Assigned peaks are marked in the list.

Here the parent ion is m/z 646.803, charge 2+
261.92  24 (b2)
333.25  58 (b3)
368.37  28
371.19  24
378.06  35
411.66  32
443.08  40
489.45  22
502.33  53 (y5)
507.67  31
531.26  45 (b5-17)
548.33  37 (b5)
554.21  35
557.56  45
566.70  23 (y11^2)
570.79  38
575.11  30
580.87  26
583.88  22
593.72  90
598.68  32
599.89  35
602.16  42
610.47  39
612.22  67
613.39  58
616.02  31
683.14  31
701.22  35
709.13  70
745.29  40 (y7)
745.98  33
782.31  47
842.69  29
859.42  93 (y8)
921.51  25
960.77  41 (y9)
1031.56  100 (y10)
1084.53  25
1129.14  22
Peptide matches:
1. C[+57.0215]TATNDQGQAVK, probability 99%
Modifications: carbamidomethylation on C1
Elemental formula: C50H85N17O21S
Share of listed intensity explained: 31%
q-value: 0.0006
Protein match: Intercellular adhesion molecule 5 (ICAM5, A0AAA9S660)
Protein positions: 532-543
Observed mass: 1291.591 Da
Order taken from the database: D6-Q7, G8-K12

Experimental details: Species: Bos taurus. Experimental condition: material: brain cortex; health: healthy; treatment: aged (16-24 years). Digested with trypsin. Mass spectrometer: LTQ Orbitrap. Fragmentation method: CID. The fragment scans are low resolution (about ±0.5 m/z).